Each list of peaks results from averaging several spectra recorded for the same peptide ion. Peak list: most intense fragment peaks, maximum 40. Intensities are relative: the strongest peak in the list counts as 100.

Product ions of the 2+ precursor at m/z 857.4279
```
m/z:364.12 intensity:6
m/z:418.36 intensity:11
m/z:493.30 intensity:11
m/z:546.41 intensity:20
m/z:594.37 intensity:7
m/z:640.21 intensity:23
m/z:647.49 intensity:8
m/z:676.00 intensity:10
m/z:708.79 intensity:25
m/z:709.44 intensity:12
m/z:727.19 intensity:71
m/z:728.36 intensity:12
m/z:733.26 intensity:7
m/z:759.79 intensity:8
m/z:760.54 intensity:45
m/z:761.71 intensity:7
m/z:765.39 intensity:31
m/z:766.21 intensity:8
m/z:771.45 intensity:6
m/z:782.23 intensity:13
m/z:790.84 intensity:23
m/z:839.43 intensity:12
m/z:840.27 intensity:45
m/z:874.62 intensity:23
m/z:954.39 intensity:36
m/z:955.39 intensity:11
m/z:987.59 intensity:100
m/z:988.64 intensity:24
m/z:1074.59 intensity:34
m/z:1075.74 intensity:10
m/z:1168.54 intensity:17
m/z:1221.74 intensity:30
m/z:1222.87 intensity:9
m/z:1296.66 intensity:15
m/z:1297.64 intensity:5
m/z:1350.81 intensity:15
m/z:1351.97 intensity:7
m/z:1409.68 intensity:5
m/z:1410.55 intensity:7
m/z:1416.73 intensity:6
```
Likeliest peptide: [iTRAQ8plex]-LQTLNLSFEDDD
Probability: 0.99
PTMs: an iTRAQ 8-plex tag on the N-terminus | Elemental formula: C67[13C]7H116N17[15N]O28 | Explained intensity: 77% | Cleavages seen: 9 of 11 | Order taken from the database: none
Annotated peaks: y3+ 364.12, y4+ 493.30, y5+ 640.21, y6+ 727.19, y7+ 840.27, y8+ 954.39, y10+ 1168.54, y11+ 1296.66, b1+ 418.36, b2+ 546.41, b3+ 647.49, b4+ 760.54, b5+ 874.62, b6+ 987.59, b7+ 1074.59, b8+ 1221.74, b9+ 1350.81, y6+ isotope 728.36, b4+ isotope 761.71, y8+ isotope 955.39, b6+ isotope 988.64, b7+ isotope 1075.74, b8+ isotope 1222.87, y11+ isotope 1297.64, b9+ isotope 1351.97

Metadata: Sample: Arabidopsis thaliana. Dissociation method: CID. Fragment masses are of low resolution, good to about 0.5 m/z.